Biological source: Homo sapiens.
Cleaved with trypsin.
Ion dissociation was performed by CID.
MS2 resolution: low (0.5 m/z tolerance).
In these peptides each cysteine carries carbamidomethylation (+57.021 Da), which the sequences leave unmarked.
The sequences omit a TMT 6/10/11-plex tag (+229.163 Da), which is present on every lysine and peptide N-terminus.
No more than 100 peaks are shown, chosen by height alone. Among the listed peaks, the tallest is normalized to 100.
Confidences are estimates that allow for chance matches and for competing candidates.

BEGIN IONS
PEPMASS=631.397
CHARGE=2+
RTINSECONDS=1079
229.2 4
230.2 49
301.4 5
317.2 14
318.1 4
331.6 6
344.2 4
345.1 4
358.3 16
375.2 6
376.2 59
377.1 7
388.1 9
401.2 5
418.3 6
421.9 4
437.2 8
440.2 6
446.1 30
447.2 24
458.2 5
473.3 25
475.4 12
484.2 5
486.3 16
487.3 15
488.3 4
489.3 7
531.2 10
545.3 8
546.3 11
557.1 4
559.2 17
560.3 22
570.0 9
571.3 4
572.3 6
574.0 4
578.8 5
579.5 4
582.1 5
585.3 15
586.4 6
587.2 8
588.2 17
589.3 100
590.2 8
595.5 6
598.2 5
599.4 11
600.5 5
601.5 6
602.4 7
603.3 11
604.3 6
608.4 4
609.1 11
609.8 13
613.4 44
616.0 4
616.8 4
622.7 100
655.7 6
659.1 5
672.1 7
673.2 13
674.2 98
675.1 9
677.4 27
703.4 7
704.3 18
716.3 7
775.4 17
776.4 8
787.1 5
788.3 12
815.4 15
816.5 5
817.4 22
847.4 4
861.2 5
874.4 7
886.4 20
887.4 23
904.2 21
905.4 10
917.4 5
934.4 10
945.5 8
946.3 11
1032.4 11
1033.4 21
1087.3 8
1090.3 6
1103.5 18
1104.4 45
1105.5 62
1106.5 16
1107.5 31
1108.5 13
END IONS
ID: QQVSTLK, 80%
Precursor neutral mass: 1260.779 Da
Peak identities: 358.3 = b1+; 376.2 = y1+; 377.1 = y1+ 13C; 458.2 = a2+; 486.3 = b2+; 489.3 = y2+; 572.3 = y3-H2O+; 585.3 = b3+; 586.4 = b3+ 13C; 622.7 = p-H2O++; 677.4 = y4+; 886.4 = b6+; 887.4 = y6-NH3+